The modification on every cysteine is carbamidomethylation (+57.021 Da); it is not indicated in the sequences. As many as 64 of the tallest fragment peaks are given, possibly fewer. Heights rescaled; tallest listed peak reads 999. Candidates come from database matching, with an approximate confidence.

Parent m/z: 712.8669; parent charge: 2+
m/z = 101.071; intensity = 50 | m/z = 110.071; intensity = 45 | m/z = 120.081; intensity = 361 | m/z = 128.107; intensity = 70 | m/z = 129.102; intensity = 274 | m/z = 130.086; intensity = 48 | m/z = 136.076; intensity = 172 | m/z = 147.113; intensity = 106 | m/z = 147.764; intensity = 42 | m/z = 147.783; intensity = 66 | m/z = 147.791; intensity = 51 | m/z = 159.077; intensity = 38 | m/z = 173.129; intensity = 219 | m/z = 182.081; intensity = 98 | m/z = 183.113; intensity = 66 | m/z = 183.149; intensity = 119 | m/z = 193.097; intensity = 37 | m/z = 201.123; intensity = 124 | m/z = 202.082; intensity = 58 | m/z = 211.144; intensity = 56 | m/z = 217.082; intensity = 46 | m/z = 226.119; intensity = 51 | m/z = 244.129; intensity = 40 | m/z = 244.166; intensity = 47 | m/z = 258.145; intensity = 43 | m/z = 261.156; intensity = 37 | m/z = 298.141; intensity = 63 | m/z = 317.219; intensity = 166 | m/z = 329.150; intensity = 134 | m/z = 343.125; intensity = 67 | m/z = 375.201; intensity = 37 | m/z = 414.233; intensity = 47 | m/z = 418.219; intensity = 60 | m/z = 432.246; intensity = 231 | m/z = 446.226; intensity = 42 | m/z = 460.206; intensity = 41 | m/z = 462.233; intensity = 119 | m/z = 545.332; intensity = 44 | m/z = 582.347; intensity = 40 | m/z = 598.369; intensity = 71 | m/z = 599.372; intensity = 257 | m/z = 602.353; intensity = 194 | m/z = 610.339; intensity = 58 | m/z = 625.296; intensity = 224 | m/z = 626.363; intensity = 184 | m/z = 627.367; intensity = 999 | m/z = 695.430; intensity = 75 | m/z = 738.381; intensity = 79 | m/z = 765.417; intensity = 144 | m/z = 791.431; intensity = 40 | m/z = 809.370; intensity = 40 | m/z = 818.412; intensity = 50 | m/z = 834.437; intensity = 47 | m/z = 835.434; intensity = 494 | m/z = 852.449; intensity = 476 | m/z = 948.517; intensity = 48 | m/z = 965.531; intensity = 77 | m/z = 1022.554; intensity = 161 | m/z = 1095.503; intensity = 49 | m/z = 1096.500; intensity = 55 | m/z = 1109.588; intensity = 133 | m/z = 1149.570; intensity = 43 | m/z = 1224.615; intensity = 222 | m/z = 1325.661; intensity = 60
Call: VTDSGISYGLN[+0.9840]GIK, probability 0.99
PTMs: deamidation on N11
Chemical formula: C62H101N15O23
Calculated mass: 1423.7195 Da
Precursor mass error: -0.2 ppm
Cleavages seen: 12 of 13
Fragment annotation:
m/z = 101.071; intensity = 50; annotation = ? | m/z = 110.071; intensity = 45; annotation = ? | m/z = 120.081; intensity = 361; annotation = ? | m/z = 128.107; intensity = 70; annotation = ? | m/z = 129.102; intensity = 274; annotation = y1-H2O | m/z = 130.086; intensity = 48; annotation = y1-NH3 | m/z = 136.076; intensity = 172; annotation = imm. Y | m/z = 147.113; intensity = 106; annotation = y1 | m/z = 147.764; intensity = 42; annotation = ? | m/z = 147.783; intensity = 66; annotation = ? | m/z = 147.791; intensity = 51; annotation = ? | m/z = 159.077; intensity = 38; annotation = ? | m/z = 173.129; intensity = 219; annotation = a2 | m/z = 182.081; intensity = 98; annotation = ? | m/z = 183.113; intensity = 66; annotation = b2-H2O | m/z = 183.149; intensity = 119; annotation = ? | m/z = 193.097; intensity = 37; annotation = ? | m/z = 201.123; intensity = 124; annotation = b2 | m/z = 202.082; intensity = 58; annotation = ? | m/z = 211.144; intensity = 56; annotation = ? | m/z = 217.082; intensity = 46; annotation = TD internal | m/z = 226.119; intensity = 51; annotation = ? | m/z = 244.129; intensity = 40; annotation = ? | m/z = 244.166; intensity = 47; annotation = ? | m/z = 258.145; intensity = 43; annotation = SGI internal | m/z = 261.156; intensity = 37; annotation = ? | m/z = 298.141; intensity = 63; annotation = b3-H2O | m/z = 317.219; intensity = 166; annotation = y3 | m/z = 329.150; intensity = 134; annotation = ? | m/z = 343.125; intensity = 67; annotation = ? | m/z = 375.201; intensity = 37; annotation = ? | m/z = 414.233; intensity = 47; annotation = y4-H2O | m/z = 418.219; intensity = 60; annotation = y8-NH3 2+ | m/z = 432.246; intensity = 231; annotation = y4 | m/z = 446.226; intensity = 42; annotation = ? | m/z = 460.206; intensity = 41; annotation = b5 | m/z = 462.233; intensity = 119; annotation = ? | m/z = 545.332; intensity = 44; annotation = y5 | m/z = 582.347; intensity = 40; annotation = ? | m/z = 598.369; intensity = 71; annotation = ? | m/z = 599.372; intensity = 257; annotation = ? | m/z = 602.353; intensity = 194; annotation = y6 | m/z = 610.339; intensity = 58; annotation = ? | m/z = 625.296; intensity = 224; annotation = ? | m/z = 626.363; intensity = 184; annotation = ? | m/z = 627.367; intensity = 999; annotation = ? | m/z = 695.430; intensity = 75; annotation = ? | m/z = 738.381; intensity = 79; annotation = ? | m/z = 765.417; intensity = 144; annotation = y7 | m/z = 791.431; intensity = 40; annotation = ? | m/z = 809.370; intensity = 40; annotation = ? | m/z = 818.412; intensity = 50; annotation = ? | m/z = 834.437; intensity = 47; annotation = y8-H2O | m/z = 835.434; intensity = 494; annotation = ? | m/z = 852.449; intensity = 476; annotation = y8 | m/z = 948.517; intensity = 48; annotation = ? | m/z = 965.531; intensity = 77; annotation = y9 | m/z = 1022.554; intensity = 161; annotation = y10 | m/z = 1095.503; intensity = 49; annotation = ? | m/z = 1096.500; intensity = 55; annotation = ? | m/z = 1109.588; intensity = 133; annotation = y11 | m/z = 1149.570; intensity = 43; annotation = ? | m/z = 1224.615; intensity = 222; annotation = y12 | m/z = 1325.661; intensity = 60; annotation = y13

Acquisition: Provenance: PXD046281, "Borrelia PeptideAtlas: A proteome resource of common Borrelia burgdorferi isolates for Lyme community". This sample is of Borreliella burgdorferi origin. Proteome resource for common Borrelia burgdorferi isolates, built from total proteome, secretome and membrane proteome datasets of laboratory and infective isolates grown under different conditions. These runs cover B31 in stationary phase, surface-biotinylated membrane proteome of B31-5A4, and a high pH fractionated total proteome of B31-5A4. Sample details: run type: fraction series; strain: B31-5A4; extract: total proteome, high pH reversed-phase fractionation; fraction: fraction 12.